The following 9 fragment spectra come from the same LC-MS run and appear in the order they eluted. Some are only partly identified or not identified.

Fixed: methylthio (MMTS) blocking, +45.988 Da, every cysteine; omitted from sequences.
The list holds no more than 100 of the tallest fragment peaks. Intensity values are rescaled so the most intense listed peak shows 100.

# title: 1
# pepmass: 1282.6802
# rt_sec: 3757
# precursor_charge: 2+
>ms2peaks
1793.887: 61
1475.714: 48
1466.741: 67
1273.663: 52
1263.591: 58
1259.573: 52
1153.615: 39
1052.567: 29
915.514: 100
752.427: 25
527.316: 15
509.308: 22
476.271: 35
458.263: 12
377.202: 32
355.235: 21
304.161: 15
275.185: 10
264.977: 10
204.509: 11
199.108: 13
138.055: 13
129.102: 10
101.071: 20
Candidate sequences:
1. LLQTAATAAQQGGQATHPTAAVVTEK via the M+1 peak: probable
Explained peaks: Imm-Q = 101.071, y1-H2O+ = 129.102, PT internal = 199.108, b3+ = 355.235, y3+ = 377.202, y4-H2O+ = 458.263, y4+ = 476.271, b5-H2O+ = 509.308, b5+ = 527.316, b8-H2O+ = 752.427, y9+ = 915.514, y10+ = 1052.567, y11+ = 1153.615, prec-NH3++ = 1273.663, y15+ = 1466.741, y18+ = 1793.887

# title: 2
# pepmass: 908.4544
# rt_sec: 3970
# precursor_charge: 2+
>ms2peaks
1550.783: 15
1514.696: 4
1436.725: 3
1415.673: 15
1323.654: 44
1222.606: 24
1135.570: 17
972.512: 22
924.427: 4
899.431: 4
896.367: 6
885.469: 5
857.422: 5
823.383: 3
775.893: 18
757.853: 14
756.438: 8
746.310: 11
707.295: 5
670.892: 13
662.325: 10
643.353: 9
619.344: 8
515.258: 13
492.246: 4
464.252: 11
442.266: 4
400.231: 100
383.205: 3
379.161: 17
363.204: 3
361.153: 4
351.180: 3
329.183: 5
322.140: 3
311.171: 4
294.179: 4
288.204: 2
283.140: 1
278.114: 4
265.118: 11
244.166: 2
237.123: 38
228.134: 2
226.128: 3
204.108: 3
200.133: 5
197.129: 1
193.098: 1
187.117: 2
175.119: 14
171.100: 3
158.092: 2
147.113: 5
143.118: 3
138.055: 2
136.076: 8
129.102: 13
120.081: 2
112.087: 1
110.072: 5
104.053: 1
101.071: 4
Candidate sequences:
1. TYGGITSYSELKDPQR via the M+1 peak: secure
Explained peaks: Imm-Q = 101.071, Imm-R-NH3 = 112.087, Imm-Y = 136.076, y1-NH3+ = 158.092, y1+ = 175.119, GGI internal = 228.134, a2+ = 237.123, b2+ = 265.118, YGG internal = 278.114, b3+ = 322.140, GGIT internal = 329.183, b4-H2O+ = 361.153, b4+ = 379.161, y3-NH3+ = 383.205, y3+ = 400.231, a5+ = 464.252, b5+ = 492.246, y4+ = 515.258, y5+ = 643.353, y11++ = 662.325, y6+ = 756.438, y14++ = 775.893, y15++ = 857.422, prec-NH3++ = 899.431, y8+ = 972.512, y9+ = 1135.570, y10+ = 1222.606, y11+ = 1323.654, b13+ = 1415.673, y14+ = 1550.783

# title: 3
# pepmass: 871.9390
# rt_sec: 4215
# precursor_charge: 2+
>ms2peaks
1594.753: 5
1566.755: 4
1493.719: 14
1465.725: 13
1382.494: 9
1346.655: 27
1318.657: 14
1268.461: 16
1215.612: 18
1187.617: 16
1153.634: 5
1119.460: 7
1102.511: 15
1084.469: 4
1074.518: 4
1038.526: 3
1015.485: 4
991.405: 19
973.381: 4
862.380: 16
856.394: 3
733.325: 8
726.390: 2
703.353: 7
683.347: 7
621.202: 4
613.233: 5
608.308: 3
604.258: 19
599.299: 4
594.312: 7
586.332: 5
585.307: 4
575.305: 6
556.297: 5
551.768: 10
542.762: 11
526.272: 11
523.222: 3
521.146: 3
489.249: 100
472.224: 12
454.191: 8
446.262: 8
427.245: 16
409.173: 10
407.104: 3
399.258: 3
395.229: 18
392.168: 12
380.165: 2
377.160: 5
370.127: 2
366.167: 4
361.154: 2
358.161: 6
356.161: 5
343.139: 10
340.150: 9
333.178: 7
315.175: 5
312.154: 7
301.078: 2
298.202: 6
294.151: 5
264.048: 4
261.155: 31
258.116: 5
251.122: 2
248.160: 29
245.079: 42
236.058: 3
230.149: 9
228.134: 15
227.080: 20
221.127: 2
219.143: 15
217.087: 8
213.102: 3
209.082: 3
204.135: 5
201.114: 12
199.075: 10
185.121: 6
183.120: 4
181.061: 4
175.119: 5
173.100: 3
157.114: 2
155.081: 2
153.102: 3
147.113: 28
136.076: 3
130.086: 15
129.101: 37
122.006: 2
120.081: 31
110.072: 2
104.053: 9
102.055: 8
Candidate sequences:
1. VFEGNRPTNSIMFTK via the M+2 peak: secure
Explained peaks: Imm-E = 102.055, Imm-M = 104.053, Imm-F = 120.081, y1-H2O+ = 129.101, y1-NH3+ = 130.086, y1+ = 147.113, y2-H2O+ = 230.149, y2+ = 248.160, MFT internal = 380.165, y3+ = 395.229, y4+ = 526.272, b10-H2O++ = 542.762, b10++ = 551.768, b11-H2O++ = 599.299, b11++ = 608.308, y12++ = 683.347, b6+ = 703.353, y6+ = 726.390, b9+ = 1015.485, y9+ = 1038.526, b10+ = 1102.511, a11+ = 1187.617, b11+ = 1215.612, a12+ = 1318.657, b12+ = 1346.655, a13+ = 1465.725, b13+ = 1493.719, b14+ = 1594.753

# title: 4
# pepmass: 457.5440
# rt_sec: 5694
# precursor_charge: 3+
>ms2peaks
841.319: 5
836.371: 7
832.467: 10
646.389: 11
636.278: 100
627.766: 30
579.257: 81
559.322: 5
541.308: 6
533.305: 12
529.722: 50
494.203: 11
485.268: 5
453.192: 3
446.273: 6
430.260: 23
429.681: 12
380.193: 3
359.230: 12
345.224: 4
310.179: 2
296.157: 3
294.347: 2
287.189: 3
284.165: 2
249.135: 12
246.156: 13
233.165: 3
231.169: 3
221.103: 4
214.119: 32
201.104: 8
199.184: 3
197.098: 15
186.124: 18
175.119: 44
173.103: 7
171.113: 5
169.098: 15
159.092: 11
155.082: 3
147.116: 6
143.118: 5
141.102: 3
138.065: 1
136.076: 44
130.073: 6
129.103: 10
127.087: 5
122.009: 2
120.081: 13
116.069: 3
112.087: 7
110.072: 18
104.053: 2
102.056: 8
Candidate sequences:
1. VNVAECGAEALAR, carrying a sodium ion in place of a proton (+21.982 Da) at an undetermined site: probable
Explained peaks: Imm-E = 102.056, Imm-R-NH3 = 112.087, VA-CO internal = 143.118, VA internal = 171.113, y1+ = 175.119, a2+ = 186.124, b2+ = 214.119, y2+ = 246.156, b3-NH3+ = 296.157, y9++ = 494.203, y10++ = 529.722, y5-H2O+ = 541.308, y5+ = 559.322, y11++ = 579.257, y12-NH3++ = 627.766, y12++ = 636.278, y8+ = 836.371

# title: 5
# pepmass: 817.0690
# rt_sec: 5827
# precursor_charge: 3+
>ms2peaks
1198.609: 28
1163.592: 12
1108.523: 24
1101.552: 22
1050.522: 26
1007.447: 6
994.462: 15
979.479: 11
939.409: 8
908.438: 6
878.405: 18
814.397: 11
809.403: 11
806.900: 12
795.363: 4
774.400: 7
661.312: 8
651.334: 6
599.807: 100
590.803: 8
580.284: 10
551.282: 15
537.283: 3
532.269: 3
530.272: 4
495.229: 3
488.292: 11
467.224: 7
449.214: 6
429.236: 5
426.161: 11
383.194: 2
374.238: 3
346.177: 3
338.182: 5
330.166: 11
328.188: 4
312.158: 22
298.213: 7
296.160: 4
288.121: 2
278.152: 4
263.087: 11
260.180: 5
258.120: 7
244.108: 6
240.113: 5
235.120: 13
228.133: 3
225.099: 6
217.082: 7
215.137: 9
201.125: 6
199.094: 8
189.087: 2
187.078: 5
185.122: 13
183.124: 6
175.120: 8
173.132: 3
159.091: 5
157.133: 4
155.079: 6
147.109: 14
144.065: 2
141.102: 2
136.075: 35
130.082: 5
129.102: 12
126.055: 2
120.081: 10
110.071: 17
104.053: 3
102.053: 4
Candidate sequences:
1. DTLVTGEYEIGAPPGSSSGPSANLK via the M+2 peak: probable
Explained peaks: y1-H2O+ = 129.102, Imm-Y = 136.075, a2+ = 189.087, b2+ = 217.082, TGE internal = 288.121, b3-H2O+ = 312.158, b3+ = 330.166, y3+ = 374.238, b4+ = 429.236, y12++ = 551.282, y13-H2O++ = 590.803, y13++ = 599.807, y22-H2O++ = 1050.522, y12+ = 1101.552, y13+ = 1198.609

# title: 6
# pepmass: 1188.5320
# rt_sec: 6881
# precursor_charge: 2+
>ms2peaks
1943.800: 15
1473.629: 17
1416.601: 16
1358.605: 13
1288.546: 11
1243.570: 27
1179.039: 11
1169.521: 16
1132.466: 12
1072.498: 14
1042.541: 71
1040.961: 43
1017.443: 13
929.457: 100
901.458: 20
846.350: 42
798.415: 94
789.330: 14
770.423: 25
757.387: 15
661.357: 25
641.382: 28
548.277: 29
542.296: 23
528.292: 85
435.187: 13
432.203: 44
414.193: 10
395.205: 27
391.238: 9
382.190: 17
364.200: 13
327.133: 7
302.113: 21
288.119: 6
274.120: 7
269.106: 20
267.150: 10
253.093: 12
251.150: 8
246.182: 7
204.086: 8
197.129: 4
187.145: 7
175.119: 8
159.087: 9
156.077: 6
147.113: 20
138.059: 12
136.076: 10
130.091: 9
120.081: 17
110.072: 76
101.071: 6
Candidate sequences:
1. FFHN[Deamidated]GNAIDDGVQISGSGYCVK via the M+1 peak: favoured
2. FFHNGN[Deamidated]AIDDGVQISGSGYCVK via the M+1 peak: outside chance
Explained peaks, assuming the first: Imm-Q = 101.071, Imm-H = 110.072, Imm-F = 120.081, Imm-Y = 136.076, y1+ = 147.113, y2+ = 246.182, a2+ = 267.150, b3-H2O+ = 414.193, b3+ = 432.203, b7+ = 789.330, y8+ = 846.350, b9+ = 1017.443, y20++ = 1040.961, b10+ = 1132.466, y11-NH3+ = 1169.521, y12+ = 1243.570, b12+ = 1288.546, y13+ = 1358.605, b13+ = 1416.601, y14+ = 1473.629

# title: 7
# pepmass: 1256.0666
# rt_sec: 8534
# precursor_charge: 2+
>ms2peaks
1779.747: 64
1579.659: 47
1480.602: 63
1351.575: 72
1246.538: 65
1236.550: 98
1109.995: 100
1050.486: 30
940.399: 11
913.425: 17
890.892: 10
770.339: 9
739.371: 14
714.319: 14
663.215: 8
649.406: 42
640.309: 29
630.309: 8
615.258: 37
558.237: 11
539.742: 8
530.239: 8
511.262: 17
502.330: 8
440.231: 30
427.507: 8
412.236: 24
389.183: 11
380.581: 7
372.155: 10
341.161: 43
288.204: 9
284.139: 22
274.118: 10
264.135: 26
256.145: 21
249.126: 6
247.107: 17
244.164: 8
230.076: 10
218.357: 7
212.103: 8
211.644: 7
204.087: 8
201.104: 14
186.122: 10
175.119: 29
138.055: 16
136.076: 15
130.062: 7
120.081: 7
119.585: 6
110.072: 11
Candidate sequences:
1. QYPWGVAEVEN[Deamidated]GEHCDFTILR via the M+1 peak: probable
Explained peaks: Imm-H = 110.072, Imm-F = 120.081, Imm-Y = 136.076, y1+ = 175.119, PW-CO internal = 256.145, a2+ = 264.135, b2-H2O+ = 274.118, PW internal = 284.139, y2+ = 288.204, PWG internal = 341.161, b3-NH3+ = 372.155, b3+ = 389.183, PWGV internal = 440.231, y4+ = 502.330, PWGVA internal = 511.262, b4-NH3+ = 558.237, b5-NH3+ = 615.258, PWGVAE internal = 640.309, y5+ = 649.406, b6-NH3+ = 714.319, y7+ = 913.425, y8+ = 1050.486, y19++ = 1109.995, y10+ = 1236.550, prec-H2O++ = 1246.538, y11+ = 1351.575, y12+ = 1480.602, y13+ = 1579.659, y15+ = 1779.747

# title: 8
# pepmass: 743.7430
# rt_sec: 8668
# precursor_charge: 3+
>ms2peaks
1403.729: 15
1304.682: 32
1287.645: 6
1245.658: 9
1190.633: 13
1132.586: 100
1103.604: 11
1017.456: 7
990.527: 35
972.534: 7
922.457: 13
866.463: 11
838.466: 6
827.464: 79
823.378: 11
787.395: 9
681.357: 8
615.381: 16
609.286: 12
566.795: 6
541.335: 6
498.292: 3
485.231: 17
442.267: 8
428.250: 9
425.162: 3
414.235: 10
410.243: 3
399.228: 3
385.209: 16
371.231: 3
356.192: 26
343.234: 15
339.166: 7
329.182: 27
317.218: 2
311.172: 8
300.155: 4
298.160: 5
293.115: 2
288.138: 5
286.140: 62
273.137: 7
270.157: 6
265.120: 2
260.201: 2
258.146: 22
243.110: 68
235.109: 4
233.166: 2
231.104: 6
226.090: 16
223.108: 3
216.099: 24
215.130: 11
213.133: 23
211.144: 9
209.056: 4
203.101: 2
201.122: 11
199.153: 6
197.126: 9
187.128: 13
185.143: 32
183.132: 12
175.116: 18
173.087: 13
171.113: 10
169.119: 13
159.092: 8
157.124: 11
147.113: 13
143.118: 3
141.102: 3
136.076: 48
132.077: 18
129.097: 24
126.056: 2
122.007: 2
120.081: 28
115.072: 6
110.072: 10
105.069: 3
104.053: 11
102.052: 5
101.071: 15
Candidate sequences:
1. N[Deamidated]GIVLSQLVNSLYPDGSKPVK: probable
Explained peaks: Imm-Q = 101.071, Imm-Y = 136.076, y1+ = 147.113, a3+ = 258.146, b3+ = 286.140, LSQ-H2O internal = 311.172, LSQ internal = 329.182, y3+ = 343.234, b4+ = 385.209, y8++ = 414.235, VLSQ internal = 428.250, LSQL internal = 442.267, b5+ = 498.292, y5-NH3+ = 541.335, y6+ = 615.381, y8+ = 827.464, y16++ = 866.463, y18++ = 972.534, y9+ = 990.527, y10+ = 1103.604, y11+ = 1190.633, y12-NH3+ = 1287.645, y12+ = 1304.682

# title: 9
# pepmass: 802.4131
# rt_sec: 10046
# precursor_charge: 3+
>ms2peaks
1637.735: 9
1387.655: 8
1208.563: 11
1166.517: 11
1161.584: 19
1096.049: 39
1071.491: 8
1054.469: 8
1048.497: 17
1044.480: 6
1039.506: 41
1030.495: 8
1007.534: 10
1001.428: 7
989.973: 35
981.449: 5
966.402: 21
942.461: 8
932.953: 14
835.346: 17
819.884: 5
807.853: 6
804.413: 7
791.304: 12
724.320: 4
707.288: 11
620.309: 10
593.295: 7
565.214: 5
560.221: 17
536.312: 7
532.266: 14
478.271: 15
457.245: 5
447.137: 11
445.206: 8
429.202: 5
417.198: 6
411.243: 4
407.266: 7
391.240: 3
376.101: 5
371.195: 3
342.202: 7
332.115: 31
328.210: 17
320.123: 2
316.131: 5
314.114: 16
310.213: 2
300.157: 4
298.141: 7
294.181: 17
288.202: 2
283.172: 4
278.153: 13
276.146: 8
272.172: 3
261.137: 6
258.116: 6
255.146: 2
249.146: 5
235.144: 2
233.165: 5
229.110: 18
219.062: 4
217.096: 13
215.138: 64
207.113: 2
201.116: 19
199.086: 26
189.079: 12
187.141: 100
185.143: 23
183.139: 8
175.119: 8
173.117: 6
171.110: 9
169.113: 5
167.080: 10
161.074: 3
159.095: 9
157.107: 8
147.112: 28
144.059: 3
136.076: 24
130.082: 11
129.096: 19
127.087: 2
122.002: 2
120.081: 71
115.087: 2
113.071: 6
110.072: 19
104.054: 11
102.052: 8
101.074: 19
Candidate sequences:
1. TLIVNNLSYAASEETLQELFK with a sodium ion in place of a proton (+21.982 Da); the site is not settled: probable
Explained peaks: Imm-F = 120.081, Imm-Y = 136.076, y1+ = 147.112, a2+ = 187.141, b2+ = 215.138, y2+ = 294.181, b3-H2O+ = 310.213, LQE internal = 371.195, y3+ = 407.266, y4+ = 536.312, y16++ = 932.953, y17-NH3++ = 981.449, y17++ = 989.973, y8+ = 1007.534, y18-H2O++ = 1030.495, y18++ = 1039.506, y19++ = 1096.049, y12+ = 1387.655, y14+ = 1637.735

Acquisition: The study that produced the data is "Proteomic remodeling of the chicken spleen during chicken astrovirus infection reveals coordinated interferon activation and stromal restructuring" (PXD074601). Species: Gallus gallus. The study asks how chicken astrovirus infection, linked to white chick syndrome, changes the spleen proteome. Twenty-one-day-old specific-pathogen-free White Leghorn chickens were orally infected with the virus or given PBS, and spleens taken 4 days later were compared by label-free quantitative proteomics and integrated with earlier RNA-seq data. Conditions of this sample: strain: specific-pathogen-free White Leghorn; material: spleen; time: 4 days post-infection. Enzyme used for proteolysis: trypsin. MS/MS acquired on Q Exactive.